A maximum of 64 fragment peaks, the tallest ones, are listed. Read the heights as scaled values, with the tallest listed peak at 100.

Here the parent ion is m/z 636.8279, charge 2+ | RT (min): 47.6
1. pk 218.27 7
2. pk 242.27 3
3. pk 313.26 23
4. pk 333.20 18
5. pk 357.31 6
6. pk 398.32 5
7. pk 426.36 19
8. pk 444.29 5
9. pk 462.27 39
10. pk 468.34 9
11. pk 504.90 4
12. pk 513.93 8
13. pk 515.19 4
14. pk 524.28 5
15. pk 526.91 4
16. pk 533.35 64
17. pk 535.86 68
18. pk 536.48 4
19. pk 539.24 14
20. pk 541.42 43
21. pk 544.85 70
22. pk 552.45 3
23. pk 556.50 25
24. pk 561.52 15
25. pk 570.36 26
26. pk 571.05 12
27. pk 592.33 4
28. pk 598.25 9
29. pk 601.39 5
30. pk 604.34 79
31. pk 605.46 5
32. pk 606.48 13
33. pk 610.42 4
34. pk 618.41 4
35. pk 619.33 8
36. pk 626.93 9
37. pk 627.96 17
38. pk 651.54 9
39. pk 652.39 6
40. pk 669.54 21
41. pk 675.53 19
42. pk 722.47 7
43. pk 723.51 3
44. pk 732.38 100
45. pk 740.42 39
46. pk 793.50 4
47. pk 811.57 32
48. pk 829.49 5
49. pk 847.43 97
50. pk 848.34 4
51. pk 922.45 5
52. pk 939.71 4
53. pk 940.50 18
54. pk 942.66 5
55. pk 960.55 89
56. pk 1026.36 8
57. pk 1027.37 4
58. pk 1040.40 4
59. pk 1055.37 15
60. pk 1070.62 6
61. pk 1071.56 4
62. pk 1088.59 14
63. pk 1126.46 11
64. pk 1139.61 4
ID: ALQLDGAAAEDAK
Assignment confidence: almost certain, 99%
Modified residues: none | Calculated monoisotopic mass: 1271.6357 Da | Precursor mass error: +4.3 ppm | Share of listed intensity explained: 82% | Cleavages seen: 12 of 12 | Source protein: Succinate--CoA ligase [ADP-forming] subunit beta (sucC, B5ZSR9) | Precursor neutral mass: 1271.641 Da
Ions assigned:
732.38	y8
847.43	y9
960.55	y10
604.34	y6
544.85	y11 2+
535.86	y11-H2O 2+
533.35	y5
541.42	b5
740.42	b8
462.27	y4
811.57	b9
570.36	a6
313.26	b3
669.54	b7
675.53	y7
426.36	b4
333.20	y3
940.50	b10
627.96	prec-H2O 2+
1088.59	y11
1126.46	b12
598.25	b6
722.47	b8-H2O
218.27	y2
1070.62	y11-H2O
601.39	y12 2+
605.46	y6 iso1
942.66	y10-H2O
444.29	y4-H2O
398.32	a4
922.45	b10-H2O
829.49	y9-H2O
524.28	b5-NH3
793.50	b9-H2O
848.34	y9 iso1

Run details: The peptides come from proteins digested with trypsin. Instrument: LTQ Orbitrap; fragmentation: CID. The fragment scans are low resolution (about ±0.5 m/z).